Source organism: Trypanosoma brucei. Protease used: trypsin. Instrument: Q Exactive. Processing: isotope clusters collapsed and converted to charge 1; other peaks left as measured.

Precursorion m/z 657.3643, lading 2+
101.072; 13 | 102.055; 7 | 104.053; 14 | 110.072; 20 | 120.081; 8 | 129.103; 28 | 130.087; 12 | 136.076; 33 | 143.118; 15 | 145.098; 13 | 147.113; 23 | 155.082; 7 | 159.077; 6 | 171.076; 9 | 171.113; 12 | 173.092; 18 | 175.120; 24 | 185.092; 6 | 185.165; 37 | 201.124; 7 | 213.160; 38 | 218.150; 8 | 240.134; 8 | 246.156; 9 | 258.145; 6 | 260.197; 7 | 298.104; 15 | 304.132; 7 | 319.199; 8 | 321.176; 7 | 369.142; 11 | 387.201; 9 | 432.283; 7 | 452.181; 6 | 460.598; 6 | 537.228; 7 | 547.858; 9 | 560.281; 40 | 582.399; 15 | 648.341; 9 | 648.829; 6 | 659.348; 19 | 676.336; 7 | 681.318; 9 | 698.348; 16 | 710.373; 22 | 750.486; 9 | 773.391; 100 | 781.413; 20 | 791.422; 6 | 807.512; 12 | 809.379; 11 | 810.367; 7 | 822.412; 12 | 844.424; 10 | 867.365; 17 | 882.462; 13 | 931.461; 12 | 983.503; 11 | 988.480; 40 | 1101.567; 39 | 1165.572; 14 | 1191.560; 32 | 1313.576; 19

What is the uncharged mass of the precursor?
That works out to 1312.714 Da: (m/z − 1.00728) × 2.

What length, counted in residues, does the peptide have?
Residues: 13.

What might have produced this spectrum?
1) IVLGSAPGTNTQR	99%

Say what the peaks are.
101.072 imm(Q)
175.120 y1
185.165 a2
213.160 b2
240.134 int(LGS-H2O)
258.145 int(LGS)
387.201 y7^2
676.336 y6
773.391 y7
844.424 y8
931.461 y9
988.480 y10
1101.567 y11